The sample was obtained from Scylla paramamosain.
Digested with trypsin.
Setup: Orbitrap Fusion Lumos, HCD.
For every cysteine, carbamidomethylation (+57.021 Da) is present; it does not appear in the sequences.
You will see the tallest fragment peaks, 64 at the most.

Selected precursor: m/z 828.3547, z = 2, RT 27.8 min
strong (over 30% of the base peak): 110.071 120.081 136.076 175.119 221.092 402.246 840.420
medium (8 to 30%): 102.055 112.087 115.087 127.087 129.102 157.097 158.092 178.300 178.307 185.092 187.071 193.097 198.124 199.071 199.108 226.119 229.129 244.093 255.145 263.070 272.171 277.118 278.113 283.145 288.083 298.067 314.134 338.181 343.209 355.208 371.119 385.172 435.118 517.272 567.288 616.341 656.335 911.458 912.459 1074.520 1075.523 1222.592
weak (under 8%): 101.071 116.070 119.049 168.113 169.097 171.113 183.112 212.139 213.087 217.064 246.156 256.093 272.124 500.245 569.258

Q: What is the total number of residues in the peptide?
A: Residue count: 15.

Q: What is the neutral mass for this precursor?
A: Neutral mass = 2 × (m/z − 1.00728) = 1654.695 Da.

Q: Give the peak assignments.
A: 175.119 y1; 272.171 y2; 343.209 y3; 656.335 y6; 840.420 y8; 911.458 y9; 1074.520 y10; 263.070 b2; 435.118 b4; 158.092 y1-NH3; 255.145 y2-NH3; 199.071 b2-CH4SO; 256.093 b3-CH4SO; 371.119 b4-CH4SO; 272.124 internal SPS; 288.083 internal DGD; 314.134 internal PSE; 385.172 internal PSEA; 569.258 internal PSPSEA; 102.055 imm. E; 112.087 imm. R-NH3; 120.081 imm. F; 136.076 imm. Y; 912.459 y9 iso1

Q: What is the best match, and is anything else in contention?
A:
1) M[Oxidation]DGDFYAPSPSEAPR (prob. 0.99)
Apparently also in the isolation window: YGGEFPTRPDNKNFEDVDGVAR, charge 3, m/z 828.39; its peaks: 221.092 b2; 246.156 y2; 278.113 b3; 402.246 y4; 517.272 y5; 616.341 y6